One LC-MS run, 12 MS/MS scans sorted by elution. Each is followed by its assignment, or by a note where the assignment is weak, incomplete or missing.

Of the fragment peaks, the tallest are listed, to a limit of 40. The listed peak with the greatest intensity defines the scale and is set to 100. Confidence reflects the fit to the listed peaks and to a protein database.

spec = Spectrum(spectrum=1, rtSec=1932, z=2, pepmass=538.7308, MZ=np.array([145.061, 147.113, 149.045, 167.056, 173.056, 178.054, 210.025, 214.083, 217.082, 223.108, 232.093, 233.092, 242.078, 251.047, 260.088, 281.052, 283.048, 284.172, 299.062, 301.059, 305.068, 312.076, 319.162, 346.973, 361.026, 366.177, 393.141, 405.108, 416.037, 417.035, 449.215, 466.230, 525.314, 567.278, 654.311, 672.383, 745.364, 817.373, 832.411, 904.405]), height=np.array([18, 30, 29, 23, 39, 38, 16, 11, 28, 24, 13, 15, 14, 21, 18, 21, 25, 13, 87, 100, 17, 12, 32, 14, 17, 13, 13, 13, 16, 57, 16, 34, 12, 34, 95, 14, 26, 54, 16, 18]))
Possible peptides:
- DGSYSTFGDK	0.99
Calculated mass: 1075.4458 Da
Precursor error: +1.1 ppm
Protein's organism: Mus musculus
Observed mass: 1075.447 Da
Peak assignments: 145.061: a2 | 147.113: y1 | 173.056: b2 | 232.093: a3 | 242.078: b3-H2O | 260.088: b3 | 319.162: y3 | 466.230: y4 | 567.278: y5 | 654.311: y6 | 817.373: y7 | 904.405: y8

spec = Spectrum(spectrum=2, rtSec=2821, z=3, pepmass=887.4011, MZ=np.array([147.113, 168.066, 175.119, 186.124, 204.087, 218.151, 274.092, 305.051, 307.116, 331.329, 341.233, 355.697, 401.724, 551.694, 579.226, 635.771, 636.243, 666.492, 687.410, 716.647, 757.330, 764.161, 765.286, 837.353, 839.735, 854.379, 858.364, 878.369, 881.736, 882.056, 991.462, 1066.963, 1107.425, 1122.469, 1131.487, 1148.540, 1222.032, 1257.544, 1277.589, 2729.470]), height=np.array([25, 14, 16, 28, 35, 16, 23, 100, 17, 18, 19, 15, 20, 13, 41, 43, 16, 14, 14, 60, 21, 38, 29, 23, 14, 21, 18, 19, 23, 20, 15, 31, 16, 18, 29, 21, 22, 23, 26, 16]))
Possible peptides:
- [Carbamidomethyl]-VNKEC[Carbamidomethyl]C[Carbamidomethyl]HGDLLEC[Carbamidomethyl]ADDRAELAK	0.20
- VNK[Carbamidomethyl]EC[Carbamidomethyl]C[Carbamidomethyl]HGDLLEC[Carbamidomethyl]ADDRAELAK	0.15
Observed mass: 2659.181 Da
Peak assignments, assuming the first: 147.113: y1 | 218.151: y2 | 401.724: y7^2 | 579.226: b9^2 | 635.771: b10^2 | 687.410: y6 | 881.736: parent-NH3^3 | 1066.963: y18^2 | 1122.469: y19-H2O^2 | 1131.487: y19^2 | 1148.540: y10 | 1222.032: b20^2 | 1257.544: b21^2 | 1277.589: y11

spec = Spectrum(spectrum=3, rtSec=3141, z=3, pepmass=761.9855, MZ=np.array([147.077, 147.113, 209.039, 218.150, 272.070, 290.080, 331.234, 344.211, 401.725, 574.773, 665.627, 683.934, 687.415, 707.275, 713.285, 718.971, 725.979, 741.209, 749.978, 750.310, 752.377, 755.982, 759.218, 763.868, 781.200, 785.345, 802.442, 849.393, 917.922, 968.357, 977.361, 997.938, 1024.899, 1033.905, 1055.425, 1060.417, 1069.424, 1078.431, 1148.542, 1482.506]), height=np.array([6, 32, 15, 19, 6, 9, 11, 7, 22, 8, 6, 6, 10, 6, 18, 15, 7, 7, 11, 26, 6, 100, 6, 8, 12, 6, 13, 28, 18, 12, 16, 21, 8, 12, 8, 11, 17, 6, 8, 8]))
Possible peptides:
- EC[Carbamidomethyl]C[Carbamidomethyl]HGDLLEC[Carbamidomethyl]ADDRAELAK + a sodium ion in place of a proton (+21.982 Da) (site open)	0.90
Protein's organism: Mus musculus
Observed mass: 2282.935 Da
Peak assignments: 147.113: y1 | 218.150: y2 | 272.070: b2-H2O | 290.080: b2 | 331.234: y3 | 344.211: y6^2 | 401.725: y7^2 | 574.773: y10^2 | 665.627: y17^3 | 687.415: y6 | 718.971: y18^3 | 752.377: y13^2 | 755.982: parent-H2O^3 | 781.200: b6 | 802.442: y7 | 849.393: y15^2 | 917.922: y16^2 | 968.357: b16-H2O^2 | 977.361: b16^2 | 997.938: y17^2 | 1024.899: b17-H2O^2 | 1033.905: b17^2 | 1060.417: b18-H2O^2 | 1069.424: b18^2 | 1148.542: y10 | 1482.506: b12

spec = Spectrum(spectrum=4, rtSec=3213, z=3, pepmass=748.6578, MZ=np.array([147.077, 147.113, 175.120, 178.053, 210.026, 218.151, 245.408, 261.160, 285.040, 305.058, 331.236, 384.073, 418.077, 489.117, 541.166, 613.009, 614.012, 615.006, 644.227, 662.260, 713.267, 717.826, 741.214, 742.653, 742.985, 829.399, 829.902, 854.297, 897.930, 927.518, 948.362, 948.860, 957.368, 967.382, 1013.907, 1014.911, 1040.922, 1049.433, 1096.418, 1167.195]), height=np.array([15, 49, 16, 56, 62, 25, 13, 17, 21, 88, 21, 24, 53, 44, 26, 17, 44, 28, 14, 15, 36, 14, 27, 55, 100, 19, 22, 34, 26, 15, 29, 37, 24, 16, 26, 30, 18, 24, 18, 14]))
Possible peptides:
- EC[Carbamidomethyl]C[Carbamidomethyl]HGD[Dehydrated]LLEC[Carbamidomethyl]ADDRAELAK	0.50
- EC[Carbamidomethyl]C[Carbamidomethyl]HGDLLEC[Carbamidomethyl]AD[Dehydrated]DRAELAK	0.10
- EC[Carbamidomethyl]C[Carbamidomethyl]HGDLLEC[Carbamidomethyl]ADD[Dehydrated]RAELAK	0.10
- EC[Carbamidomethyl]C[Carbamidomethyl]HGDLLE[Dehydrated]C[Carbamidomethyl]ADDRAELAK	0.10
Observed mass: 2242.952 Da
Peak assignments, assuming the first: 147.113: y1 | 218.151: y2 | 331.236: y3 | 741.214: b6 | 742.653: parent-H2O^3 | 742.985: parent-NH3^3 | 829.399: y15^2 | 829.902: y15^2+i | 854.297: b7 | 897.930: y16^2 | 948.362: b16-H2O^2 | 948.860: b16-NH3^2 | 957.368: b16^2 | 967.382: b8 | 1013.907: b17^2 | 1040.922: b18-NH3^2 | 1049.433: b18^2 | 1096.418: b9

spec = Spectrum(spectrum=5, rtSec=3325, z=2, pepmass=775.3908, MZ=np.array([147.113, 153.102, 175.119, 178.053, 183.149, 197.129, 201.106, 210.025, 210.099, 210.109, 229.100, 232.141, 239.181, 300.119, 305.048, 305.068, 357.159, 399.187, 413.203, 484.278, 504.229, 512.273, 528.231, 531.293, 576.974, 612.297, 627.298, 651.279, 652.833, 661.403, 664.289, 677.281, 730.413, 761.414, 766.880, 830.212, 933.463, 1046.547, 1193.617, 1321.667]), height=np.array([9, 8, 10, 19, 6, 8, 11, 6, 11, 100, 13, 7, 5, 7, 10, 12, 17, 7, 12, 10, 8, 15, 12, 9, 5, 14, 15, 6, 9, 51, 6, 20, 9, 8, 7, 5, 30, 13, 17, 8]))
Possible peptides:
- PMQFLGDEETVRK	0.99
Calculated mass: 1548.7606 Da
Precursor error: +4.1 ppm
Protein's organism: Mus musculus
Observed mass: 1548.767 Da
Peak assignments: 147.113: y1 | 201.106: a2 | 229.100: b2 | 357.159: b3 | 504.229: b4 | 652.833: y11-NH3^2 | 761.414: y6 | 766.880: parent-NH3^2 | 933.463: y8 | 1046.547: y9 | 1193.617: y10 | 1321.667: y11

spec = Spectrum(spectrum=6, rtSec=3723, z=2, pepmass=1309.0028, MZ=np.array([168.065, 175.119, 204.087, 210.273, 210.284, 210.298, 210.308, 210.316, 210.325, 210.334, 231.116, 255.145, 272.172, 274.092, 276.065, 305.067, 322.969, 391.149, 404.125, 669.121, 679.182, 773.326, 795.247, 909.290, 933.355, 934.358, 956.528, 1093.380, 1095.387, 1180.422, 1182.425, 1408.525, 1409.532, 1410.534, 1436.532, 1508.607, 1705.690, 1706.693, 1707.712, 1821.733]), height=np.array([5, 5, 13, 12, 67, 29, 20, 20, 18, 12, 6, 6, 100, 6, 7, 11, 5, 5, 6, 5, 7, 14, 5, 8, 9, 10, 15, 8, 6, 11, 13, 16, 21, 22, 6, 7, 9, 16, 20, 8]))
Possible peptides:
- MVC[Carbamidomethyl]DC[Carbamidomethyl]ENPTVDLSC[Carbamidomethyl]C[Carbamidomethyl]PEC[Carbamidomethyl]DPR selected as M+3	0.99
Calculated mass: 2612.9732 Da
Protein's organism: Mus musculus
Observed mass: 2615.991 Da (M+3 peak)
Peak assignments: 175.119: y1 | 231.116: b2 | 255.145: y2-NH3 | 272.172: y2 | 391.149: b3 | 404.125: internal-C[Carbamidomethyl]EN | 773.326: y6 | 795.247: b6 | 909.290: b7 | 933.355: y7 | 934.358: y7+i | 1093.380: y8 | 1180.422: y9 | 1408.525: y11 | 1409.532: y11+i | 1410.534: y11+2i | 1705.690: y14 | 1706.693: y14+i

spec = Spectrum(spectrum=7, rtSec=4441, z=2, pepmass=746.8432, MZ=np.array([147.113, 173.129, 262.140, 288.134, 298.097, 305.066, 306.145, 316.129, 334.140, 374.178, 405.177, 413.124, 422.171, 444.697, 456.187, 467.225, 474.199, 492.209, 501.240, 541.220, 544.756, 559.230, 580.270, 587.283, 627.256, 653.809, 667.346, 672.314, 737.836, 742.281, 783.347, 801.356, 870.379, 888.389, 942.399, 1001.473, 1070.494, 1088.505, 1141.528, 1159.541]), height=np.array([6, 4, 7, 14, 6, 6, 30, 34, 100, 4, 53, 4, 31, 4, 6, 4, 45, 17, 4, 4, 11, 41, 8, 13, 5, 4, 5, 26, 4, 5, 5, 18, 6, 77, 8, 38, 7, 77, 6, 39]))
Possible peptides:
- [Formyl]-GTFASLSELHC[Carbamidomethyl]DK	0.90
Calculated mass: 1491.6664 Da
Precursor error: +3.7 ppm
Observed mass: 1491.672 Da
Peak assignments: 147.113: y1 | 262.140: y2 | 298.097: internal-HC[Carbamidomethyl] | 306.145: a3 | 316.129: b3-H2O | 334.140: b3 | 405.177: b4 | 413.124: internal-HC[Carbamidomethyl]D | 422.171: y3 | 444.697: y7^2 | 467.225: internal-SELH | 474.199: b5-H2O | 492.209: b5 | 501.240: y8^2 | 541.220: y4-H2O | 544.756: y9^2 | 559.230: y4 | 580.270: y10^2 | 587.283: b6-H2O | 653.809: y11^2 | 672.314: y5 | 737.836: parent-H2O^2 | 783.347: y6-H2O | 801.356: y6 | 870.379: y7-H2O | 888.389: y7 | 1001.473: y8 | 1070.494: y9-H2O | 1088.505: y9 | 1141.528: y10-H2O | 1159.541: y10

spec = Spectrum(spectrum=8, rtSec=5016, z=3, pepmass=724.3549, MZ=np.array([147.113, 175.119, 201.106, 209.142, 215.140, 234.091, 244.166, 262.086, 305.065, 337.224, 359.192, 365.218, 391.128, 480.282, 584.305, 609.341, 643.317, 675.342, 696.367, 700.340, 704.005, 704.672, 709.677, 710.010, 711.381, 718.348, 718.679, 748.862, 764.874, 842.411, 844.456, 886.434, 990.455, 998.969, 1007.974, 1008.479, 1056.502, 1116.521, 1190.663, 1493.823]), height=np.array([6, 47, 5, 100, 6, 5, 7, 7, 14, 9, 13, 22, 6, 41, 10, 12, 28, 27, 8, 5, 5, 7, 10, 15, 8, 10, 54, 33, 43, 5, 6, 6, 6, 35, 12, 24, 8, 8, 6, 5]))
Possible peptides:
- RGTGGVDTAAVGAVFDISNADR with a sodium ion in place of a proton (+21.982 Da) (unlocalised)	0.30
Observed mass: 2170.043 Da
Peak assignments: 175.119: y1 | 643.317: b7 | 675.342: y6 | 718.348: parent-H2O^3 | 718.679: parent-NH3^3 | 748.862: b16^2 | 764.874: y15^2 | 886.434: b10 | 990.455: b21-NH3^2 | 998.969: b21^2 | 1007.974: y21^2 | 1008.479: y21^2+i

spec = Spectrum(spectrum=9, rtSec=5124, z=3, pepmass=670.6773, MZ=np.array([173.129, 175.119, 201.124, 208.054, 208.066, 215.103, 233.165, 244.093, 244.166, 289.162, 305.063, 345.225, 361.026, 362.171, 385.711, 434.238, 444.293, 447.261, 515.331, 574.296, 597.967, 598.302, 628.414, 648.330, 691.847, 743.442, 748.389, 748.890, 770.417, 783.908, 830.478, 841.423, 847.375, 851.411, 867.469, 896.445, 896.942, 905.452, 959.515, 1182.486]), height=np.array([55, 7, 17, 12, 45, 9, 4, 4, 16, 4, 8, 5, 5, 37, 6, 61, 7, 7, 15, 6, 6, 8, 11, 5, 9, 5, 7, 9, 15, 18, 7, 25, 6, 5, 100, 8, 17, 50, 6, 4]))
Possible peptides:
- TVQDALSSVQESDIAVVAR plus a sodium ion in place of a proton (+21.982 Da), site not determined	0.90
Protein's organism: Mus musculus
Observed mass: 2009.010 Da
Peak assignments: 173.129: a2 | 175.119: y1 | 201.124: b2 | 244.093: internal-QD | 345.225: y3 | 444.293: y4 | 515.331: y5 | 628.414: y6 | 648.330: y12^2 | 691.847: y13^2 | 743.442: y7 | 748.389: y14^2 | 748.890: y14^2+i | 783.908: y15^2 | 830.478: y8 | 841.423: y16^2 | 896.445: y17-H2O^2 | 896.942: y17-NH3^2 | 905.452: y17^2

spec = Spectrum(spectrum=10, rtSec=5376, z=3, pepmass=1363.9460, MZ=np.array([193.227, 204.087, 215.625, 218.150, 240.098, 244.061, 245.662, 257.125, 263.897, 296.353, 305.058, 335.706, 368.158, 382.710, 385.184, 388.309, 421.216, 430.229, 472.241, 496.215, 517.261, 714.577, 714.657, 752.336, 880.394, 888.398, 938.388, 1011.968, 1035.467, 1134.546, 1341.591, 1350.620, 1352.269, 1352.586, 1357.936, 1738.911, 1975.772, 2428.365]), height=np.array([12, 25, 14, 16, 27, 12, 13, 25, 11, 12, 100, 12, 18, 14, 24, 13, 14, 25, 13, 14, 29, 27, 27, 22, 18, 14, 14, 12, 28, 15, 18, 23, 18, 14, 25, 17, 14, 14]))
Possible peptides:
- QQQQQQQQQQQEQQHSSFEDELSEVFENQSPDAK selected as M+1	0.85
Calculated mass: 4087.8016 Da
Protein's organism: Mus musculus
Observed mass: 4088.816 Da (M+1 peak)
Peak assignments: 218.150: y2 | 240.098: b2-NH3 | 257.125: b2 | 368.158: b3-NH3 | 385.184: b3 | 430.229: y4 | 496.215: b4-NH3 | 517.261: y5 | 752.336: b6-NH3 | 880.394: b7-NH3 | 888.398: y8 | 1035.467: y9 | 1134.546: y10 | 1350.620: y12 | 1357.936: parent-NH3^3

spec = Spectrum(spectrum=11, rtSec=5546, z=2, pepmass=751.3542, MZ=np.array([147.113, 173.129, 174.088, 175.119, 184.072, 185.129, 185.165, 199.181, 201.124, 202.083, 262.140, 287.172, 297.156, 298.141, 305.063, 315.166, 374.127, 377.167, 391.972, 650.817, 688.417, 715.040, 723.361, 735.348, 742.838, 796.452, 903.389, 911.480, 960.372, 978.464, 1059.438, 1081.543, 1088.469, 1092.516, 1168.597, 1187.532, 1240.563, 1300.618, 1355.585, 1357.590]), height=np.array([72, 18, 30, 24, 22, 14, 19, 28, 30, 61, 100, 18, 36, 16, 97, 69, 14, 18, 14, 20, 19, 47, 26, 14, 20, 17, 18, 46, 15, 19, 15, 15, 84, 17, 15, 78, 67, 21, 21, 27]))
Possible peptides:
- NSIVWQEVFDDK with a sodium ion in place of a proton (+21.982 Da) (unlocalised)	0.90
Protein's organism: Mus musculus
Observed mass: 1500.694 Da
Peak assignments: 147.113: y1 | 173.129: internal-SI-CO | 174.088: a2 | 184.072: b2-H2O | 201.124: internal-SI | 202.083: b2 | 262.140: y2 | 287.172: a3 | 297.156: b3-H2O | 298.141: b3-NH3 | 315.166: b3 | 377.167: y3 | 650.817: y10^2 | 742.838: parent-NH3^2 | 978.464: b8 | 1088.469: y8 | 1187.532: y9 | 1240.563: b10 | 1300.618: y10 | 1355.585: b11

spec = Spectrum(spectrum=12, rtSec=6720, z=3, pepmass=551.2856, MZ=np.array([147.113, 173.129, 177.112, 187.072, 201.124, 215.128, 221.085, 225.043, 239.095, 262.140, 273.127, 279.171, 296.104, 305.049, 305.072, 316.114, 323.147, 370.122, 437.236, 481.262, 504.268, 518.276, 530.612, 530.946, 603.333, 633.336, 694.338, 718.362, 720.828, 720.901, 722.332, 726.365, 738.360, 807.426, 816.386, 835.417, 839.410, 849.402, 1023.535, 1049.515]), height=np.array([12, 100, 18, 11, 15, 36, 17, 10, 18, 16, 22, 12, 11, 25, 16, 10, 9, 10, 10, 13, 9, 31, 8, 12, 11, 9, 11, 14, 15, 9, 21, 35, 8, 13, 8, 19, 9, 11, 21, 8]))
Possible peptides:
- SLADELALVDVLEDK with a sodium ion in place of a proton (+21.982 Da); the site is not settled	0.90
Protein's organism: Mus musculus
Observed mass: 1650.835 Da
Peak assignments: 147.113: y1 | 173.129: a2 | 201.124: b2 | 262.140: y2 | 316.114: internal-ADE | 504.268: y4 | 603.333: y5 | 633.336: y11^2 | 722.332: y6-H2O | 726.365: y13^2 | 839.410: y7 | 1023.535: y9 | 1049.515: b10

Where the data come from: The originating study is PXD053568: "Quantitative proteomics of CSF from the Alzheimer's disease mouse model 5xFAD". The biological source of the sample is Mus musculus. 5 µL CSF digested with LysC/trypsin in ammonium bicarbonate with deoxycholate, reduced and alkylated, STAGE-tip C18 desalting; EASY-nLC 1000, 120 min gradient, Q Exactive HF, DDA and DIA; label-free quantification. Digestion: trypsin. Acquisition details: instrument Q Exactive HF, fragmentation HCD.